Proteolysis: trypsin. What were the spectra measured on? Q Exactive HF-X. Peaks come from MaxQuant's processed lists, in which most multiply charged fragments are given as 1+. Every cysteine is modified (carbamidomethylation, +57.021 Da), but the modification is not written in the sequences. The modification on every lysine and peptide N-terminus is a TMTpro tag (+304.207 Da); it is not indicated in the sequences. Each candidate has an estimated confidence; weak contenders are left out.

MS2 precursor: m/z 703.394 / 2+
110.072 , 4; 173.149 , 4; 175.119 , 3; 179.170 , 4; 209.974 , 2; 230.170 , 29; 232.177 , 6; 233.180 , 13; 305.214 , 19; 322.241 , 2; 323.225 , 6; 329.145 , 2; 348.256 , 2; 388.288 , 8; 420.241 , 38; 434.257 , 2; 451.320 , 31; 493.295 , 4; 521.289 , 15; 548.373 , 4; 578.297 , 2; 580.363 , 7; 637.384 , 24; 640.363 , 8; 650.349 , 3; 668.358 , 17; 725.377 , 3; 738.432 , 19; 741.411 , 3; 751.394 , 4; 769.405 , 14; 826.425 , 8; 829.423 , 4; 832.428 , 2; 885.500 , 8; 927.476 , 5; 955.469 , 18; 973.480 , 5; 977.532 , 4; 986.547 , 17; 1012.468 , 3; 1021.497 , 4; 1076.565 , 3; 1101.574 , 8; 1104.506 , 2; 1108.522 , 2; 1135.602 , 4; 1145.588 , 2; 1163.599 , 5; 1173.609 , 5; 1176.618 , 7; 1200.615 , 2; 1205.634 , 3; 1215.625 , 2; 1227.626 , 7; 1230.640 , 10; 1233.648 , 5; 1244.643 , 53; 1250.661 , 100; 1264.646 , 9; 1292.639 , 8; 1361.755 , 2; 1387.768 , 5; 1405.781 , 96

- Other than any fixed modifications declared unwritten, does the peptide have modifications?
  No, none.

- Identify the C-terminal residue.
  Lysine, symbol K.

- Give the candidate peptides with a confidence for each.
  - DTFTGEK (confident)

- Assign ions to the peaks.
  451.320: y1
580.363: y2
637.384: y3
738.432: y4
885.500: y5
986.547: y6
420.241: b1
521.289: b2
668.358: b3
769.405: b4
826.425: b5
955.469: b6
650.349: b3-18
751.394: b4-18
493.295: a2
640.363: a3
741.411: a4
927.476: a6
1405.781: p
305.214: intact tag

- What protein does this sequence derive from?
  Protein cordon-bleu-like (LOC103068048, A0A9F2RCJ4), residues 187 to 193.

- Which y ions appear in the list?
  y1, y2, y3, y4, y5 and y6.

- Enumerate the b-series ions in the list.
  b1, b2, b3, b4, b5 and b6.